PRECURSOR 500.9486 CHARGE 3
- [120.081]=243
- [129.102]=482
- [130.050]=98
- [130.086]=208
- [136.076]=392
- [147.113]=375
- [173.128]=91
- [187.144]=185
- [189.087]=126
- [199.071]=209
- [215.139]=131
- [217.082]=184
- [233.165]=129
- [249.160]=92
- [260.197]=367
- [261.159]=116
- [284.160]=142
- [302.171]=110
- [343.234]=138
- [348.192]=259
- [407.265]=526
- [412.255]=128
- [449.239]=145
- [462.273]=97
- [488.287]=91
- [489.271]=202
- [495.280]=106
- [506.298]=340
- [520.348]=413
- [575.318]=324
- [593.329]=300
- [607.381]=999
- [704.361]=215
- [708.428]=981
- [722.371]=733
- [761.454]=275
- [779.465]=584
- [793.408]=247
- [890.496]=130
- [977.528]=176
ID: KTLYSEATSLFIK (99%)
Elemental formula: C70H113N15O21
Calculated mass: 1499.8235 Da
Precursor mass error: +0.3 ppm
Explained intensity: 94%
Bond coverage: 10 of 12
From protein: Acyl-coenzyme A thioesterase THEM4 (THEM4, Q5T1C6)
Observed mass: 1499.824 Da
Order not shown by the fragments: K1-L3
Fragment assignments:
m/z 120.081: imm. F
m/z 129.102: y1-H2O
m/z 130.086: y1-NH3
m/z 136.076: imm. Y
m/z 147.113: y1
m/z 187.144: int TL-CO
m/z 189.087: int TS
m/z 199.071: int SE-H2O
m/z 215.139: int TL
m/z 217.082: int SE
m/z 233.165: int LF-CO
m/z 260.197: y2
m/z 261.159: int LF
m/z 284.160: int TSL-H2O
m/z 302.171: int TSL
m/z 343.234: b3
m/z 348.192: int SLF
m/z 407.265: y3
m/z 449.239: int TSLF
m/z 488.287: b4-H2O
m/z 489.271: b4-NH3
m/z 506.298: b4
m/z 520.348: y4
m/z 575.318: b5-H2O
m/z 593.329: b5
m/z 607.381: y5
m/z 704.361: b6-H2O
m/z 708.428: y6
m/z 722.371: b6
m/z 761.454: y7-H2O
m/z 779.465: y7
m/z 793.408: b7
m/z 890.496: y8-H2O
m/z 977.528: y9-H2O

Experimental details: Source organism: Homo sapiens. Precursor fragmentation: HCD.